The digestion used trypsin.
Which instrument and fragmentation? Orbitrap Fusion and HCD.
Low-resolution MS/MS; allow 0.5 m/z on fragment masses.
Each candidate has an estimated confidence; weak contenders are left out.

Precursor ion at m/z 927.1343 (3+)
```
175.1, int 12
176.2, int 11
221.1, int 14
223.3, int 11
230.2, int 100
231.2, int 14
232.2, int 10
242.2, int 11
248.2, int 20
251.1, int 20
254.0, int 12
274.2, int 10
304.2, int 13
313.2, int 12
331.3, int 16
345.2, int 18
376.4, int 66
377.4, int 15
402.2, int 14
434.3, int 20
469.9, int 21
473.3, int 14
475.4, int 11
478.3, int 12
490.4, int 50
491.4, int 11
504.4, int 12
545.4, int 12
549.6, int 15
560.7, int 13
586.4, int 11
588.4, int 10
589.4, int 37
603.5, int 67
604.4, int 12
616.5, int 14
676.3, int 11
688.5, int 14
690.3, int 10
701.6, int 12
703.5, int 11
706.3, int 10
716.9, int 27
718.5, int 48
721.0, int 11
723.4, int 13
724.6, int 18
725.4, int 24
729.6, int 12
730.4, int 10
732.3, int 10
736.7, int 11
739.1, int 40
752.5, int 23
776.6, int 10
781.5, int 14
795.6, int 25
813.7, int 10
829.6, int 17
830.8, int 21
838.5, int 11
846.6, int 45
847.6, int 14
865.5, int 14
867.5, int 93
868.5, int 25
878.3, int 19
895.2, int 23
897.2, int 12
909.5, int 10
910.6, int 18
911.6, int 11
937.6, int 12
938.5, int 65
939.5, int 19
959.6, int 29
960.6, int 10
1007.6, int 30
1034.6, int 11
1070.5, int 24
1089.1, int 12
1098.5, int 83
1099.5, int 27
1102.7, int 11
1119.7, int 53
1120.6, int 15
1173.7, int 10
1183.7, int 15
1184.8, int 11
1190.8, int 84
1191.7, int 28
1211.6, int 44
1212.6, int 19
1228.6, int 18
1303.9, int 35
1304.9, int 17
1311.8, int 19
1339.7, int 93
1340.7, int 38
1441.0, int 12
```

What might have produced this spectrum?
(+229.16)-TSGNYDAC(+57.02)LQHLAC(+57.02)LQDINK(+229.16) [0.99]

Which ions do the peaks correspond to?
y1 +K(+229.16) = 376.4; y2 +N = 490.4; y3 +I = 603.5; y4 +D = 718.5; y5 +Q = 846.6; y6 +L = 959.6; y7 +C(+57.02) = 1119.7; y8 +A = 1190.8; y9 +L = 1303.9; y10 +H = 1441.0; y10^2 = 721.0; b1 +(+229.16)-T = 331.3; b3 +SG = 475.4; b4 +N = 589.4; b5 +Y = 752.5; b6 +D = 867.5; b7 +A = 938.5; b8 +C(+57.02) = 1098.5; b9 +L = 1211.6; b10 +Q = 1339.7; b11^2 +H = 739.1; b12^2 +L = 795.6; b17^2 = 1089.1; y5-17 = 829.6; y7-17 = 1102.7; y8-17 = 1173.7; y1 iso1 = 377.4; y2 iso1 = 491.4; y3 iso1 = 604.4; y5 iso1 = 847.6; b6 iso1 = 868.5; b7 iso1 = 939.5; y6 iso1 = 960.6; b8 iso1 = 1099.5; y7 iso1 = 1120.6; y8 iso1 = 1191.7; b9 iso1 = 1212.6; y9 iso1 = 1304.9; b10 iso1 = 1340.7

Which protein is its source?
CCR4-NOT transcription complex subunit 10 (CNOT10, Q9H9A5), residues 39 to 58.

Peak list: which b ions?
b1, b3, b4, b5, b6, b7, b8, b9, b10, b11, b12 and b17.

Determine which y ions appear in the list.
y1, y2, y3, y4, y5, y6, y7, y8, y9 and y10.